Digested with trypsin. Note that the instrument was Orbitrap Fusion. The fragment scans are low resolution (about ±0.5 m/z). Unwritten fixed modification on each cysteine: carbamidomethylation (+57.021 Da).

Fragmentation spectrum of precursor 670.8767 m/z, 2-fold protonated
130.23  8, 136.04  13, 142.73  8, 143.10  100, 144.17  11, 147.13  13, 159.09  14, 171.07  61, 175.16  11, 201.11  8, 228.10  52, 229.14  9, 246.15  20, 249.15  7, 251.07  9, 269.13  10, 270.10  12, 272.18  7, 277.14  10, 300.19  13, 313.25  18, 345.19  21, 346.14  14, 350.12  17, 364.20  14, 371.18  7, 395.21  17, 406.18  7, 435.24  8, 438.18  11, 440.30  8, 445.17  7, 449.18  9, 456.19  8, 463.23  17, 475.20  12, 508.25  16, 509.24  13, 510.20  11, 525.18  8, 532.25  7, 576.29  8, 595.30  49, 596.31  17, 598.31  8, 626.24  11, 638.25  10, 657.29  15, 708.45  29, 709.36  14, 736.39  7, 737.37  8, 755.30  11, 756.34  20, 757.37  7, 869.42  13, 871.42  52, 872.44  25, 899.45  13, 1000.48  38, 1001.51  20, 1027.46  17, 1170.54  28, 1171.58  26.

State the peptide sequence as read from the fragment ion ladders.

At charge 2+, a precursor m/z of 670.8767 gives a neutral mass of 1339.739 Da.

y series, read from the C-terminus, beginning at water plus a proton (19.018):
y1 147.13: +128.11 = K/Q
y2 246.15: +99.02 = V
y3 345.19: +99.04 = V
y4 508.25: +163.06 = Y
y5 595.30: +87.05 = S
y6 708.45: +113.15 = L/I
y7 871.42: +162.97 = Y
y8 1000.48: +129.06 = E
y10 1170.54: +170.06 = tentatively A + V, or G + L/I, order unknown
From the last y ion to the whole peptide (MH+): 170.21 = tentatively A + V, or G + L/I, order unknown

The b series goes from the N-terminus, and its starting value is a proton (1.007):
b2 171.07: +170.06 = tentatively A + V, or G + L/I, order unknown
b3 228.10: +57.03 = G

b 228.10 plus y 1000.48 differs from the neutral mass plus two protons by 113.17 = L/I

Result: [gap 170.06]GLEYLSYVV(K/Q), incomplete where a mass is shown. Leu and Ile weigh the same, so both are written L.

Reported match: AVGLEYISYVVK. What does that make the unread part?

AV weighs 170.106, for the gap of 170.06.
Its calculated mass is 1339.739 Da, and the precursor gives 1339.739.

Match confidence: 99%
Peak identities: 143.10 [a2] | 171.07 [b2] | 871.42 [y7] | 228.10 [b3] | 595.30 [y5] | 1000.48 [y8] | 708.45 [y6] | 1170.54 [y10] | 1171.58 [y10 M+1] | 872.44 [y7 M+1] | 345.19 [y3] | 1001.51 [y8 M+1] | 246.15 [y2] | 313.25 [a4] | 596.31 [y5 M+1] | 508.25 [y4] | 709.36 [y6 M+1] | 147.13 [y1] | 136.04 [imm Y]